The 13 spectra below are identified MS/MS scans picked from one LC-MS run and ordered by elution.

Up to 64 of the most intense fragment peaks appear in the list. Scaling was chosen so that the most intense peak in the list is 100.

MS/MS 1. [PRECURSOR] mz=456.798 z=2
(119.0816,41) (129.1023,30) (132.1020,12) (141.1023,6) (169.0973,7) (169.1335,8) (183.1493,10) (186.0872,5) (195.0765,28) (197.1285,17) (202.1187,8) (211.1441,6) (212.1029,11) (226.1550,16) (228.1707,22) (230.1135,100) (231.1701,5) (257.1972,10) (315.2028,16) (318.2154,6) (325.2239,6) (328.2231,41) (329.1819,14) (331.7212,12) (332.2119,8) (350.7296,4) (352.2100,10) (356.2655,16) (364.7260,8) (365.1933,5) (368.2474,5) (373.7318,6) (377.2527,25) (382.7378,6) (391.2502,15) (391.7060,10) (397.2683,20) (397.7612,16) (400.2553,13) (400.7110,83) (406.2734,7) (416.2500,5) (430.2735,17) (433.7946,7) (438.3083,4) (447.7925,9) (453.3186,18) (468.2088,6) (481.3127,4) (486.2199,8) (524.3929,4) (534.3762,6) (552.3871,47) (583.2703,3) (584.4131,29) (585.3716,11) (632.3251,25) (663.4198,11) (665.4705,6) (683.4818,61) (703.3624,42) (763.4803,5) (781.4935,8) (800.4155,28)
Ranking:
- TQVKKPVI: very strong
Mods: none | Monoisotopic mass: 911.5804 Da
Annotated peaks: 132.1020 -> y1, 202.1187 -> a2, 212.1029 -> b2-H2O, 230.1135 -> b2, 231.1701 -> y2, 325.2239 -> int(KPV), 328.2231 -> y3, 329.1819 -> b3, 356.2655 -> int(VKK), 382.7378 -> b7-NH3(2+), 391.2502 -> b7(2+), 397.7612 -> y7-NH3(2+), 406.2734 -> y7(2+), 438.3083 -> y4-H2O, 447.7925 -> parent-H2O(2+), 453.3186 -> int(VKKP), 584.4131 -> y5, 585.3716 -> b5, 683.4818 -> y6, 763.4803 -> b7-H2O, 781.4935 -> b7

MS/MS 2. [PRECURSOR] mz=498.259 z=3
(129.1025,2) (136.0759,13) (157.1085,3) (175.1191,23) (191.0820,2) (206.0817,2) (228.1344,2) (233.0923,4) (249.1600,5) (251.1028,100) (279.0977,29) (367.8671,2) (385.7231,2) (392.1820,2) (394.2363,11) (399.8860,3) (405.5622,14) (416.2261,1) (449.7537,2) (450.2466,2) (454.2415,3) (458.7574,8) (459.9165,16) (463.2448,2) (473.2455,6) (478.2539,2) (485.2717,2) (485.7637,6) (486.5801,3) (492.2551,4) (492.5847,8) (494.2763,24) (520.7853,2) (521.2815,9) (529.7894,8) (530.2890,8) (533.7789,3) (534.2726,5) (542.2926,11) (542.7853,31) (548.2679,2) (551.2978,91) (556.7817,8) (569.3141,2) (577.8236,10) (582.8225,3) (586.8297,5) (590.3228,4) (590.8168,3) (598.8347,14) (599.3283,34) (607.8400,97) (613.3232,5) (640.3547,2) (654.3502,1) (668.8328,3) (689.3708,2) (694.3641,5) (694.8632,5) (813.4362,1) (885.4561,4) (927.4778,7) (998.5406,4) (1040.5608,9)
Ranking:
- DYLNAESRVNRR: very strong
Mods: none | Monoisotopic mass: 1491.7542 Da
Annotated peaks: 136.0759 -> Y immonium, 157.1085 -> y1-H2O, 175.1191 -> y1, 228.1344 -> int(LN), 251.1028 -> a2, 279.0977 -> b2, 367.8671 -> y9(3+), 385.7231 -> y6-NH3(2+), 392.1820 -> b3, 394.2363 -> y6(2+), 405.5622 -> y10(3+), 449.7537 -> y7-H2O(2+), 450.2466 -> y7-NH3(2+), 458.7574 -> y7(2+), 459.9165 -> y11(3+), 485.2717 -> y8-H2O(2+), 485.7637 -> y8-NH3(2+), 492.2551 -> parent-H2O(3+), 492.5847 -> parent-NH3(3+), 494.2763 -> y8(2+), 542.2926 -> y9-H2O(2+), 542.7853 -> y9-NH3(2+), 551.2978 -> y9(2+), 598.8347 -> y10-H2O(2+), 599.3283 -> y10-NH3(2+), 607.8400 -> y10(2+), 689.3708 -> y11(2+)

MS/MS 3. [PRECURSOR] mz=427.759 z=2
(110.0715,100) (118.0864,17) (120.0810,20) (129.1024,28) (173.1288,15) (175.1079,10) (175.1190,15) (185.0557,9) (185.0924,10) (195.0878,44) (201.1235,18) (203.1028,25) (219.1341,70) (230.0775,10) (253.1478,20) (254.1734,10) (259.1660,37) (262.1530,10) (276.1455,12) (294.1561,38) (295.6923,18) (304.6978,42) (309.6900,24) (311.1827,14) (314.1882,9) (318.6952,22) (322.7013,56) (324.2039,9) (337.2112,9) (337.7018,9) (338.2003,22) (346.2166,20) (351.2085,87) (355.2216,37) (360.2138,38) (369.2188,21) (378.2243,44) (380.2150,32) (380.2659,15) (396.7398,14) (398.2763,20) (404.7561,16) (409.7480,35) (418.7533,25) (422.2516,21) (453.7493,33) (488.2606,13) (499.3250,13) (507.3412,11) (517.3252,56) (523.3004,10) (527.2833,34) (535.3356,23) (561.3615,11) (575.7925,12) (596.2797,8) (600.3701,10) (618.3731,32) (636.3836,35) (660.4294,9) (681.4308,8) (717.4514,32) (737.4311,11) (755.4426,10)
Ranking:
- HGVKLTTV: very strong
Mods: none | Monoisotopic mass: 853.5022 Da
Annotated peaks: 110.0715 -> H immonium, 118.0864 -> y1, 175.1079 -> int(TT-CO), 185.0924 -> int(TT-H2O), 195.0878 -> b2, 201.1235 -> y2-H2O, 203.1028 -> int(TT), 219.1341 -> y2, 259.1660 -> b5-H2O(2+), 276.1455 -> b3-H2O, 294.1561 -> b3, 309.6900 -> b6-H2O(2+), 318.6952 -> b6(2+), 360.2138 -> b7-H2O(2+), 369.2188 -> b7(2+), 398.2763 -> int(GVKL), 418.7533 -> parent-H2O(2+), 422.2516 -> b4, 507.3412 -> a5, 517.3252 -> b5-H2O, 535.3356 -> b5, 561.3615 -> y5, 618.3731 -> b6-H2O, 636.3836 -> b6, 660.4294 -> y6, 717.4514 -> y7, 737.4311 -> b7

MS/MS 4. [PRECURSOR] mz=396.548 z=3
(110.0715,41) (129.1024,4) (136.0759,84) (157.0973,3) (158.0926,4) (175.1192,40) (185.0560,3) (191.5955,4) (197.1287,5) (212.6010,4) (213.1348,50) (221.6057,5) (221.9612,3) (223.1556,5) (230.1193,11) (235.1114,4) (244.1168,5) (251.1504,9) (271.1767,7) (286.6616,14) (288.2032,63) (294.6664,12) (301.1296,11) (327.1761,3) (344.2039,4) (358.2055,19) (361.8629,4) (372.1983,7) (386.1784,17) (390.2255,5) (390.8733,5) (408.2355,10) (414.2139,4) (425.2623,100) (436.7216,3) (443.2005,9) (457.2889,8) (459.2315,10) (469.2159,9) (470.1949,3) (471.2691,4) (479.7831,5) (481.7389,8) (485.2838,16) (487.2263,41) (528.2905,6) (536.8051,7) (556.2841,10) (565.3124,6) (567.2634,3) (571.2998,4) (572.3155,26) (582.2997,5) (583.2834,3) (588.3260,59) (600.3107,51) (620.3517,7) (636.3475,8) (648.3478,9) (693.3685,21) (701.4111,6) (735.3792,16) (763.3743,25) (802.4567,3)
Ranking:
- DNRTLYHLR: very strong
Mods: none | Monoisotopic mass: 1186.6207 Da
Annotated peaks: 110.0715 -> H immonium, 136.0759 -> Y immonium, 158.0926 -> y1-NH3, 175.1192 -> y1, 213.1348 -> y3(2+), 223.1556 -> int(HL-CO), 235.1114 -> b4-H2O(2+), 244.1168 -> b4(2+), 251.1504 -> int(HL), 271.1767 -> y2-NH3, 288.2032 -> y2, 294.6664 -> y4(2+), 301.1296 -> int(YH), 358.2055 -> y8(3+), 372.1983 -> int(NRT), 386.1784 -> b3, 390.8733 -> parent-NH3(3+), 408.2355 -> y3-NH3, 414.2139 -> int(LYH), 425.2623 -> y3, 459.2315 -> a4, 469.2159 -> b4-H2O, 470.1949 -> b4-NH3, 471.2691 -> y7-NH3(2+), 479.7831 -> y7(2+), 485.2838 -> int(NRTL), 487.2263 -> b4, 528.2905 -> y8-NH3(2+), 536.8051 -> y8(2+), 571.2998 -> y4-NH3, 572.3155 -> a5, 582.2997 -> b5-H2O, 583.2834 -> b5-NH3, 588.3260 -> y4, 600.3107 -> b5, 701.4111 -> y5, 735.3792 -> a6, 763.3743 -> b6, 802.4567 -> y6

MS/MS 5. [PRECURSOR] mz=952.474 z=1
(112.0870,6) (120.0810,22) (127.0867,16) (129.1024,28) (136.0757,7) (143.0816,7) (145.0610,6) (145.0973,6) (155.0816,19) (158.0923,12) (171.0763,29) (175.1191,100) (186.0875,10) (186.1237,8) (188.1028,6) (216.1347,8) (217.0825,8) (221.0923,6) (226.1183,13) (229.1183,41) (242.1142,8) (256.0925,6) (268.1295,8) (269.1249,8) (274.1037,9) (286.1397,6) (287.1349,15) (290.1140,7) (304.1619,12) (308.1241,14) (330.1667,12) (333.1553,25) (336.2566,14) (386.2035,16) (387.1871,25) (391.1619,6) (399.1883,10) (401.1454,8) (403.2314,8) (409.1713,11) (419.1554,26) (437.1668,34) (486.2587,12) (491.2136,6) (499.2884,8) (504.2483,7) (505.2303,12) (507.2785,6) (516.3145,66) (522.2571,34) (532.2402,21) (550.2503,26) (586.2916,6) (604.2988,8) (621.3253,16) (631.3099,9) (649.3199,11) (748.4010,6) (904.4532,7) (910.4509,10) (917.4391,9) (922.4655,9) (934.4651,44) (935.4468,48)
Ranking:
- YGSELVER: very strong
Mods: none | Monoisotopic mass: 951.4662 Da
Annotated peaks: 112.0870 -> R-NH3 immonium, 136.0757 -> Y immonium, 145.0610 -> int(GS), 175.1191 -> y1, 217.0825 -> int(SE), 221.0923 -> b2, 229.1183 -> int(VE), 256.0925 -> int(GSE-H2O), 274.1037 -> int(GSE), 304.1619 -> y2, 308.1241 -> b3, 330.1667 -> int(SEL), 387.1871 -> int(GSEL), 403.2314 -> y3, 409.1713 -> a4, 419.1554 -> b4-H2O, 437.1668 -> b4, 499.2884 -> y4-NH3, 516.3145 -> y4, 522.2571 -> a5, 532.2402 -> b5-H2O, 550.2503 -> b5, 621.3253 -> a6, 631.3099 -> b6-H2O, 649.3199 -> b6, 934.4651 -> parent-H2O, 935.4468 -> parent-NH3

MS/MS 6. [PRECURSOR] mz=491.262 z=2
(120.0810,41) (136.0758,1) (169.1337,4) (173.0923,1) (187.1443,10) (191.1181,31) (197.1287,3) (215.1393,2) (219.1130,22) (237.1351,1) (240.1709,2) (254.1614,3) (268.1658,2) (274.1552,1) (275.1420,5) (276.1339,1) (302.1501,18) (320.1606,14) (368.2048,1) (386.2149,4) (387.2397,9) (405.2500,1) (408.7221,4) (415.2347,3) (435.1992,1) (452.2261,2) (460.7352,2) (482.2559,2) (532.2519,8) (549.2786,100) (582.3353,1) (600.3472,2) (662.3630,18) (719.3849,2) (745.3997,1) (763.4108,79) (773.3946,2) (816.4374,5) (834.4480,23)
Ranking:
- FATIPRNY: very strong
Mods: none | Monoisotopic mass: 980.5080 Da
Annotated peaks: 120.0810 -> F immonium, 136.0758 -> Y immonium, 173.0923 -> int(AT), 187.1443 -> int(TI-CO), 191.1181 -> a2, 197.1287 -> int(TI-H2O), 215.1393 -> int(TI), 219.1130 -> b2, 254.1614 -> int(PR), 275.1420 -> y4(2+), 302.1501 -> b3-H2O, 320.1606 -> b3, 368.2048 -> int(PRN), 408.7221 -> y7-H2O(2+), 415.2347 -> b4-H2O, 435.1992 -> y3-NH3, 452.2261 -> y3, 482.2559 -> parent-H2O(2+), 532.2519 -> y4-NH3, 549.2786 -> y4, 662.3630 -> y5, 745.3997 -> y6-H2O, 763.4108 -> y6, 816.4374 -> y7-H2O, 834.4480 -> y7

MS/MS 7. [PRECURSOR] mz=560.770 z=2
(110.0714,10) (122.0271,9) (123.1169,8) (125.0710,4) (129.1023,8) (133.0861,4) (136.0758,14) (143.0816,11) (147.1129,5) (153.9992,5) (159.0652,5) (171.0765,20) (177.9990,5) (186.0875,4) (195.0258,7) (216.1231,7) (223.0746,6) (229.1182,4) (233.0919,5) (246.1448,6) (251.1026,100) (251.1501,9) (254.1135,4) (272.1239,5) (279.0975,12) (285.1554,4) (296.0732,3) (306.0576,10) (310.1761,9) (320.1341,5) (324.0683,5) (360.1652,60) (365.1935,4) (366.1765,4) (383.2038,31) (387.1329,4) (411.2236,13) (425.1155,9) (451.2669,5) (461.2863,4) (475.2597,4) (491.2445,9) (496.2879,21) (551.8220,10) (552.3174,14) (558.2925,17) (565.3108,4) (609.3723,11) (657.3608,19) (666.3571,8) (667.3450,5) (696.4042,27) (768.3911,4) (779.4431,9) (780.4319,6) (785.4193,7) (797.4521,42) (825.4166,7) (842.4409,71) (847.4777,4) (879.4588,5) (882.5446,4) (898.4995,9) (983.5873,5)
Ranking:
- DYGQVFTYK: very strong
Mods: none | Monoisotopic mass: 1119.5237 Da
Annotated peaks: 129.1023 -> y1-H2O, 136.0758 -> Y immonium, 147.1129 -> y1, 251.1026 -> a2, 279.0975 -> b2, 285.1554 -> int(GQV), 310.1761 -> y2, 411.2236 -> y3, 558.2925 -> y4, 657.3608 -> y5, 768.3911 -> y6-NH3, 785.4193 -> y6, 825.4166 -> y7-NH3, 842.4409 -> y7

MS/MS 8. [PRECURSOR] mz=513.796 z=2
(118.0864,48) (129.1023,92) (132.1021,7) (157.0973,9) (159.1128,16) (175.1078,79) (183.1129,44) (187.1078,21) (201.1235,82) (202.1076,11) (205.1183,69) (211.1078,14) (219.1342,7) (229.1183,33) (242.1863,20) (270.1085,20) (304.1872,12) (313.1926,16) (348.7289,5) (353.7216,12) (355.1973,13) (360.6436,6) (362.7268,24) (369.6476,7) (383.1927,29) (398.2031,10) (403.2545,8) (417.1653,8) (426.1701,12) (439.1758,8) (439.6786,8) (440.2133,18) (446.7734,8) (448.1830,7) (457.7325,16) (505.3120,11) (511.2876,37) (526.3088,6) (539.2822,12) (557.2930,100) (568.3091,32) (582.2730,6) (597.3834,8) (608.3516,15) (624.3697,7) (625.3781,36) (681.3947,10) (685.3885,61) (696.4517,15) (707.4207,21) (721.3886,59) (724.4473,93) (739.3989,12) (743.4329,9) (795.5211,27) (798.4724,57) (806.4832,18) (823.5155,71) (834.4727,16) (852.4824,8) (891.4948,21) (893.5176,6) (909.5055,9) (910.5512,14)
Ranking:
- EVIKPGDLGV: very strong
Mods: none | Monoisotopic mass: 1025.5757 Da
Annotated peaks: 118.0864 -> y1, 157.0973 -> y2-H2O, 175.1078 -> y2, 201.1235 -> a2, 211.1078 -> b2-H2O, 229.1183 -> b2, 270.1085 -> int(PGD), 383.1927 -> int(PGDL), 398.2031 -> int(KPGD), 440.2133 -> int(PGDLG), 539.2822 -> y6-H2O, 557.2930 -> y6, 624.3697 -> b6, 685.3885 -> y7, 721.3886 -> b7-H2O, 739.3989 -> b7, 798.4724 -> y8, 834.4727 -> b8-H2O, 852.4824 -> b8, 891.4948 -> b9-H2O, 909.5055 -> b9
Likely co-fragmented peptide: QQRLVVVSV/2 at m/z 514.32, with 205.1183 -> y2, 304.1872 -> y3, 403.2545 -> y4, 526.3088 -> b4, 625.3781 -> b5, 724.4473 -> b6, 823.5155 -> b7, 910.5512 -> b8

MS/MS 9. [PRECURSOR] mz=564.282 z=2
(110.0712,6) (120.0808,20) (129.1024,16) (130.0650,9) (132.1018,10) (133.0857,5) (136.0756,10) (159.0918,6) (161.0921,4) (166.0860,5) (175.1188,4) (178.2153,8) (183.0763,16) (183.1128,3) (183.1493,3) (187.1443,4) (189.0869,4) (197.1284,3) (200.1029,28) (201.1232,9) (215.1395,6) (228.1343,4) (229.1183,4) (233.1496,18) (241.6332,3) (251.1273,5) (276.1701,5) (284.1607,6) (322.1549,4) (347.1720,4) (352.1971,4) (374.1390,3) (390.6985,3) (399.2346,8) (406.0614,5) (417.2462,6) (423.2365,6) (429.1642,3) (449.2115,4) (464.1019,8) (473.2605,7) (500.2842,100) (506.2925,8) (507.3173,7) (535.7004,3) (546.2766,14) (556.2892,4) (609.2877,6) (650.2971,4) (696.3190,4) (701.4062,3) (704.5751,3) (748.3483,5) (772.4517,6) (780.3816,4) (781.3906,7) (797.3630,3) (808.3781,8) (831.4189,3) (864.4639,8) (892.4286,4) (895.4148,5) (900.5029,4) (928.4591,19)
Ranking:
- AQFKM(+15.99)WSTI: very strong
Mods: oxidation on M5 | Monoisotopic mass: 1126.5481 Da
Annotated peaks: 120.0808 -> F immonium, 132.1018 -> y1, 159.0918 -> W immonium, 183.0763 -> b2-NH3, 200.1029 -> b2, 215.1395 -> y2-H2O, 233.1496 -> y2, 347.1720 -> b3, 609.2877 -> int(FKM(+15.99)W), 780.3816 -> a6, 781.3906 -> y6, 808.3781 -> b6, 831.4189 -> b7-CH4SO, 864.4639 -> y7-CH4SO, 895.4148 -> b7, 928.4591 -> y7

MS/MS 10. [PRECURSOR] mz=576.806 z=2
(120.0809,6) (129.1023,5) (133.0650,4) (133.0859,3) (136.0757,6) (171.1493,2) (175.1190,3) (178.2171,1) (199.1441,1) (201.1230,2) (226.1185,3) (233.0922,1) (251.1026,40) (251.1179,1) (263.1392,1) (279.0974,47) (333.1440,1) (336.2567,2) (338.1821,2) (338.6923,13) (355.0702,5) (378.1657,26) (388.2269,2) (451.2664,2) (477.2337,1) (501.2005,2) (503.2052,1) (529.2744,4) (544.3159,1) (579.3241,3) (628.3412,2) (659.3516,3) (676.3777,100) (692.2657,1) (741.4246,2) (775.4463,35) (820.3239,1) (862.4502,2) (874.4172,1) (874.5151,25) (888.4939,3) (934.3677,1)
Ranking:
- DYVVPQIYR: very strong
Mods: none | Monoisotopic mass: 1151.5975 Da
Annotated peaks: 136.0757 -> Y immonium, 171.1493 -> int(VV-CO), 175.1190 -> y1, 199.1441 -> int(VV), 226.1185 -> int(PQ), 251.1026 -> a2, 263.1392 -> int(YV), 279.0974 -> b2, 338.1821 -> y2, 338.6923 -> y5(2+), 378.1657 -> b3, 388.2269 -> y6(2+), 451.2664 -> y3, 477.2337 -> b4, 579.3241 -> y4, 659.3516 -> y5-NH3, 676.3777 -> y5, 775.4463 -> y6, 874.5151 -> y7

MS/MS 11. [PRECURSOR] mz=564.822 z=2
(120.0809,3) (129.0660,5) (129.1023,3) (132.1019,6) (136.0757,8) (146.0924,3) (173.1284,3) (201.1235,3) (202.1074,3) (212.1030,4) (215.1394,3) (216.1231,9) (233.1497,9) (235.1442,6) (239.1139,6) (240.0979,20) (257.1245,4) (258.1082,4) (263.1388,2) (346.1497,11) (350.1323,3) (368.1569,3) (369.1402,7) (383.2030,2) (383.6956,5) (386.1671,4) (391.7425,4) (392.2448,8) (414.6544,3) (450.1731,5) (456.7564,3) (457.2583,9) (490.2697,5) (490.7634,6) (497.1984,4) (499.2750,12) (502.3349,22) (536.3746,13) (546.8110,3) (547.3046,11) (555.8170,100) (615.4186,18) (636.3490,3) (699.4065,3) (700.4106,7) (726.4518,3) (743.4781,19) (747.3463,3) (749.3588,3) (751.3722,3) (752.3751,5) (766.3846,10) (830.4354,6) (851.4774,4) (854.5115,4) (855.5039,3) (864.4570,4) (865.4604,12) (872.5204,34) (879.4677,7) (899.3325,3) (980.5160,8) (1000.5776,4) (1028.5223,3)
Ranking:
- QQEQIRLTI: very strong
Mods: none | Monoisotopic mass: 1127.6299 Da
Annotated peaks: 132.1019 -> y1, 215.1394 -> y2-H2O, 233.1497 -> y2, 239.1139 -> b2-H2O, 240.0979 -> b2-NH3, 257.1245 -> b2, 258.1082 -> int(QE), 368.1569 -> b3-H2O, 369.1402 -> b3-NH3, 383.2030 -> b6-H2O(2+), 383.6956 -> b6-NH3(2+), 386.1671 -> b3, 490.2697 -> b8-H2O(2+), 490.7634 -> b8-NH3(2+), 497.1984 -> b4-NH3, 499.2750 -> b8(2+), 502.3349 -> y4, 555.8170 -> parent-H2O(2+), 615.4186 -> y5, 726.4518 -> y6-NH3, 743.4781 -> y6, 766.3846 -> b6-NH3, 854.5115 -> y7-H2O, 872.5204 -> y7, 879.4677 -> b7-NH3, 980.5160 -> b8-NH3, 1000.5776 -> y8

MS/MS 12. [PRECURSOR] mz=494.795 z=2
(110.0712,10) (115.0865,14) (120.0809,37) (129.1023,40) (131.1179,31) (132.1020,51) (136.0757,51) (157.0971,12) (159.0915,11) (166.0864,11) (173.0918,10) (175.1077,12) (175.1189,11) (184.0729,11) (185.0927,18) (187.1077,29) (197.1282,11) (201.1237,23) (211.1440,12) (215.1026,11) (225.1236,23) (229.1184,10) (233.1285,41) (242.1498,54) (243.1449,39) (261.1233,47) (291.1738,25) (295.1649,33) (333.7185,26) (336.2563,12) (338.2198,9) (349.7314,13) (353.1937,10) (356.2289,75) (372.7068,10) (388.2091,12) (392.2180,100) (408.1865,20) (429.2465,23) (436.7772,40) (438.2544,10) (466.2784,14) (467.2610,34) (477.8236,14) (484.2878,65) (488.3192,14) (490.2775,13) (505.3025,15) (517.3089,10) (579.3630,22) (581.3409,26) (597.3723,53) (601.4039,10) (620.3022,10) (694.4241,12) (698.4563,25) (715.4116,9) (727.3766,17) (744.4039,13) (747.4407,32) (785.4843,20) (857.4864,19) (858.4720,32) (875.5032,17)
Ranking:
- IQNKIPYL: very strong
Mods: none | Monoisotopic mass: 987.5753 Da
Annotated peaks: 132.1020 -> y1, 136.0757 -> Y immonium, 211.1440 -> int(IP), 225.1236 -> b2-NH3, 233.1285 -> int(PY-CO), 242.1498 -> b2, 243.1449 -> int(NK), 261.1233 -> int(PY), 295.1649 -> y2, 356.2289 -> int(NKI), 392.2180 -> y3, 429.2465 -> b7(2+), 438.2544 -> y7(2+), 466.2784 -> b4-H2O, 467.2610 -> b4-NH3, 484.2878 -> b4, 505.3025 -> y4, 579.3630 -> b5-H2O, 597.3723 -> b5, 694.4241 -> b6, 747.4407 -> y6, 857.4864 -> b7, 858.4720 -> y7-NH3, 875.5032 -> y7

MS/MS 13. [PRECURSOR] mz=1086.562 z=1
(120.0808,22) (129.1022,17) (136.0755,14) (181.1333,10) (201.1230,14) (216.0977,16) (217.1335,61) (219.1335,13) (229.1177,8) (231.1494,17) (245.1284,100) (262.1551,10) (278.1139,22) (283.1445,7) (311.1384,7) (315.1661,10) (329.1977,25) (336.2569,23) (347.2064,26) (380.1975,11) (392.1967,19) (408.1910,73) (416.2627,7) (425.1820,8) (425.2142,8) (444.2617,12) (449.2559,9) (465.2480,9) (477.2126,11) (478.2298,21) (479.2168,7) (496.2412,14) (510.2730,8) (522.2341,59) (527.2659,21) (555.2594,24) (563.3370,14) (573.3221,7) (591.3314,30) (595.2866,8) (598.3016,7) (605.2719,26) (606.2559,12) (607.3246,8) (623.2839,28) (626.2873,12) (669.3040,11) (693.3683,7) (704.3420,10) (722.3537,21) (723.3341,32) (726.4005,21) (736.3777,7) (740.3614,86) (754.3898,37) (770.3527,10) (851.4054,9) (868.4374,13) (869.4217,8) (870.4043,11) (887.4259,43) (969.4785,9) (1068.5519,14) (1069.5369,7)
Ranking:
- KAFPFYNTV: very strong
Mods: none | Monoisotopic mass: 1085.5546 Da
Annotated peaks: 120.0808 -> F immonium, 136.0755 -> Y immonium, 201.1230 -> y2-H2O, 219.1335 -> y2, 315.1661 -> y3-H2O, 347.2064 -> b3, 392.1967 -> int(FPF), 408.1910 -> int(PFY), 416.2627 -> a4, 425.1820 -> int(FYN), 444.2617 -> b4, 478.2298 -> y4-H2O, 479.2168 -> y4-NH3, 496.2412 -> y4, 522.2341 -> int(PFYN), 555.2594 -> int(FPFY), 563.3370 -> a5, 573.3221 -> b5-H2O, 591.3314 -> b5, 623.2839 -> int(PFYNT), 626.2873 -> y5-NH3, 722.3537 -> y6-H2O, 723.3341 -> y6-NH3, 726.4005 -> a6, 736.3777 -> b6-H2O, 740.3614 -> y6, 754.3898 -> b6, 851.4054 -> b7-NH3, 868.4374 -> b7, 869.4217 -> y7-H2O, 870.4043 -> y7-NH3, 887.4259 -> y7, 969.4785 -> b8, 1068.5519 -> parent-H2O, 1069.5369 -> parent-NH3

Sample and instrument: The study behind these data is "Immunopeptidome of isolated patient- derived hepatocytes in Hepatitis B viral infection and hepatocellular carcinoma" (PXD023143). Organism(s): Homo sapiens. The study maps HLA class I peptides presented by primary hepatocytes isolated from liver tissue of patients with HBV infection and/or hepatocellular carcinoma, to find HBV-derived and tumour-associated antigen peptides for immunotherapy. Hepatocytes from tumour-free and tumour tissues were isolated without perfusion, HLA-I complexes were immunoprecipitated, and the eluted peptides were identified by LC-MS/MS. No enzymatic digestion preceded the measurement of these peptides. Fragment spectra were generated by HCD and measured on Orbitrap Fusion Lumos.